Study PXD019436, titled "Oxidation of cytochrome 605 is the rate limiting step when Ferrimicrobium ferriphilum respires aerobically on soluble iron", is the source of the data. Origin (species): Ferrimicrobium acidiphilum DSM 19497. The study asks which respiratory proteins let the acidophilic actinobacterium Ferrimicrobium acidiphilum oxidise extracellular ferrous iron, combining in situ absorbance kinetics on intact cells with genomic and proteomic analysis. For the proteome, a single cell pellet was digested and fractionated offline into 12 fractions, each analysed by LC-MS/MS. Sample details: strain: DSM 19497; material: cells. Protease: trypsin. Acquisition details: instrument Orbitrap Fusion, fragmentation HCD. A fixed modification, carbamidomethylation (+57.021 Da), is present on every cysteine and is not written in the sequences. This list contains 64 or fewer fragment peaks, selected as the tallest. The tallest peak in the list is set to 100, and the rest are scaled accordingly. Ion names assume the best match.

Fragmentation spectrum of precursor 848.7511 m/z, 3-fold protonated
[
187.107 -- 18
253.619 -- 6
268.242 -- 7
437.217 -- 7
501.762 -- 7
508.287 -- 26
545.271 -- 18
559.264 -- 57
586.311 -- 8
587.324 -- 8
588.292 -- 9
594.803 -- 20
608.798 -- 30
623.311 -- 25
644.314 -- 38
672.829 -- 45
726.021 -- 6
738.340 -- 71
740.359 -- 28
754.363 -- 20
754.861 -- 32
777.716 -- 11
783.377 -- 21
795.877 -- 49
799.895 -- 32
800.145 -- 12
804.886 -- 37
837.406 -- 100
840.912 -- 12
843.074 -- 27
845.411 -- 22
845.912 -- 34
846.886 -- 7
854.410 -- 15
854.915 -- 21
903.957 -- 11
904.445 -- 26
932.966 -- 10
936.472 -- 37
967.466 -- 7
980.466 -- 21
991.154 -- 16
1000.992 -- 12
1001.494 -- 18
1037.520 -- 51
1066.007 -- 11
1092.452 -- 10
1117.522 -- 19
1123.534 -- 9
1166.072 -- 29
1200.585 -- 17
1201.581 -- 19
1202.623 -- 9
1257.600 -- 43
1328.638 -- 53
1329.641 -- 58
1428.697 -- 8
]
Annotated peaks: 187.11 a2, 508.29 y4, 559.26 b10++, 608.80 b11++, 623.31 y5, 644.31 b12++, 672.83 b13++, 738.34 y6, 754.36 b14++, 754.86 b14++ isotope, 795.88 b15-H2O++, 804.89 b15++, 837.41 y7, 843.07 precursor-NH3+++, 845.41 b16-H2O++, 845.91 b16-H2O++ isotope, 854.41 b16++, 854.92 b16++ isotope, 903.96 b17++, 936.47 y8, 980.47 b9, 1000.99 y18++, 1001.49 y18++ isotope, 1037.52 y9, 1117.52 b10, 1200.59 y10, 1201.58 y10 isotope, 1257.60 y11, 1328.64 y12, 1329.64 y12 isotope
Top candidate: DVSLEHALDHVAGYTVVN[Deamidated]DVSFR - 99%
Mods: deamidation on N18; Precursor mass error: +0.9 ppm; Matched intensity: 74%; Bonds covered: 12 of 22; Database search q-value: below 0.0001; Source protein: Ureidoglycolate lyase (FEAC_00460, A0A0D8FY25); Species: Ferrimicrobium acidiphilum; Residues whose order the peaks leave open: D1-E5, H6-D9, V20-R23